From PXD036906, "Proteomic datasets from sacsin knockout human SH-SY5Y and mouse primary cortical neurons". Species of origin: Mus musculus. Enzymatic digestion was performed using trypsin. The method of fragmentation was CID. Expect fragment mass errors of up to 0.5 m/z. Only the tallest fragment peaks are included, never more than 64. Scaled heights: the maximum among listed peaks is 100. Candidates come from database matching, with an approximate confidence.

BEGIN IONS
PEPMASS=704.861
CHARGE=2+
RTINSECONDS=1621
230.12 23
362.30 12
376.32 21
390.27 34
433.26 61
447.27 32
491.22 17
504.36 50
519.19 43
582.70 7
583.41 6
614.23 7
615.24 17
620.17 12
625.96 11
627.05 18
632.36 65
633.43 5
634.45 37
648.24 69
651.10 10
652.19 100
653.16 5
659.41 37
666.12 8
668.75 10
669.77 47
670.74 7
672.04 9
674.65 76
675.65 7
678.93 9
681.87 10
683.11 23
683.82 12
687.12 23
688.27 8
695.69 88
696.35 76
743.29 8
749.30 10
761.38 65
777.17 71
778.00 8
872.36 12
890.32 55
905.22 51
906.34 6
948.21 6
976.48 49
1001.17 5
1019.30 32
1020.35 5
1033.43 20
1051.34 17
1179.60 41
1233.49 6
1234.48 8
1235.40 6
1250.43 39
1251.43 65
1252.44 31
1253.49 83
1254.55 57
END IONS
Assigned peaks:
376.32,y(1)
433.26,y(2)
504.36,y(3)
632.36,y(4)
761.38,y(5)
890.32,y(6)
1019.30,y(7)
390.27,b(1)
519.19,b(2)
648.24,b(3)
777.17,b(4)
905.22,b(5)
976.48,b(6)
1033.43,b(7)
614.23,y(4)-H2O
615.24,y(4)-NH3
743.29,y(5)-H2O
872.36,y(6)-H2O
362.30,a(1)
491.22,a(2)
620.17,a(3)
749.30,a(4)
695.69,precursor-H2O++
633.43,y(4) M+1
778.00,b(4) M+1
906.34,b(5) M+1
1020.35,y(7) M+1
Proposed peptide: (+229.16)-C(+57.02)EEEQAGK(+229.16) [very high]
Modified residues: a TMT 6/10/11-plex tag on the N-terminus, carbamidomethylation on C1 and a TMT 6/10/11-plex tag on K8
Monoisotopic mass: 1407.7070 Da
Protein: Ras-specific guanine nucleotide-releasing factor 2 (Rasgrf2, P70392)
Neutral mass: 1407.707 Da
Order taken from the database: none